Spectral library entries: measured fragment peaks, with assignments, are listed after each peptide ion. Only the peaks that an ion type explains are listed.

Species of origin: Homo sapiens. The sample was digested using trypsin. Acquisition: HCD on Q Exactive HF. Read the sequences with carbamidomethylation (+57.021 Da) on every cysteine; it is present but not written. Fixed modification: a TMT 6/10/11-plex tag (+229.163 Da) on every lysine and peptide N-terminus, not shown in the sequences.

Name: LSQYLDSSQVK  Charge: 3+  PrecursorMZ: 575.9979
[136.076,0.80] = imm. Y
[147.076,0.03] = int SS-CO
[157.061,0.05] = int SS-H2O
[175.071,0.06] = int SS
[198.087,0.03] = int SQ-H2O
[203.066,0.06] = int DS
[216.098,0.08] = int SQ
[229.118,0.07] = int LD
[230.170,0.39] = whole tag
[249.160,0.05] = int YL-CO
[277.155,0.02] = int YL
[315.259,0.07] = a1
[343.254,0.17] = b1
[359.249,0.03] = y1-NH3
[376.275,0.85] = y1
[402.291,0.03] = a2
[412.275,0.06] = b2-H2O
[430.286,0.23] = b2
[475.344,0.54] = y2
[530.350,0.18] = a3
[540.335,0.12] = b3-H2O
[558.345,1.00] = b3
[586.376,0.15] = y3-NH3
[603.403,0.12] = y3
[690.434,0.07] = y4
[693.413,0.27] = a4
[704.381,0.05] = b4-NH3
[721.408,0.70] = b4
[777.467,0.07] = y5
[806.497,0.04] = a5
[834.492,0.10] = b5
[892.494,0.07] = y6
[949.519,0.19] = b6
[1018.542,0.03] = b7-H2O
[1105.570,0.02] = b8-H2O
Est. probability: 0.99

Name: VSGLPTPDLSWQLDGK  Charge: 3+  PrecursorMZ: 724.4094
[159.092,0.76] = imm. W
[171.113,0.06] = int GL
[181.097,0.04] = int PT-H2O
[185.092,0.07] = int PD-CO
[199.108,0.08] = int PT
[201.123,0.05] = int LS
[213.087,0.40] = int PD
[230.170,0.54] = whole tag
[246.124,0.09] = int SW-CO
[274.119,0.09] = int SW
[301.243,0.08] = a1
[315.145,0.06] = int WQ
[326.171,0.09] = int PDL
[329.238,0.16] = b1
[376.275,0.20] = y1
[386.232,0.03] = y5-H2O++
[411.187,0.04] = int PTPD
[413.203,0.05] = int PDLS
[416.270,0.09] = b2
[433.297,0.78] = y2
[473.292,0.52] = b3
[548.324,0.50] = y3
[558.382,0.44] = a4
[586.377,1.00] = b4
[661.409,0.43] = y4
[683.430,0.06] = b5
[756.482,0.11] = a6
[766.466,0.07] = b6-H2O
[771.457,0.04] = y5-H2O
[772.440,0.17] = y5-NH3
[784.477,0.45] = b6
[789.468,0.12] = y5
[975.546,0.06] = y6
[996.557,0.28] = b8
[1109.643,0.04] = b9
[1178.663,0.11] = b10-H2O
[1196.675,0.04] = b10
Est. probability: 0.99

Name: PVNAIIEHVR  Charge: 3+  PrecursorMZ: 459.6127
[110.072,0.29] = imm. H
[112.087,0.02] = imm. R-NH3
[158.093,0.04] = y1-NH3
[175.119,0.29] = y1
[206.127,0.05] = y3++
[209.140,0.09] = int HV-CO
[230.170,0.29] = whole tag
[237.135,0.08] = int HV
[249.098,0.14] = int EH-H2O
[257.161,0.03] = y2-NH3
[267.109,0.14] = int EH
[274.187,0.09] = y2
[327.223,0.03] = b1
[348.167,0.03] = int EHV-H2O
[362.182,0.02] = int IEH-H2O
[366.177,0.05] = int EHV
[380.193,0.16] = int IEH
[394.220,0.09] = y3-NH3
[398.297,0.12] = a2
[411.246,0.26] = y3
[426.291,0.32] = b2
[479.262,0.03] = int IEHV
[512.340,0.12] = a3
[522.278,0.05] = y4-H2O
[523.262,0.03] = y4-NH3
[540.289,0.27] = y4
[540.334,1.00] = b3
[583.377,0.26] = a4
[611.372,0.55] = b4
[636.346,0.05] = y5-NH3
[653.373,0.47] = y5
[696.462,0.04] = a5
[724.456,0.09] = b5
[766.457,0.06] = y6
[837.495,0.02] = y7
Est. probability: 0.99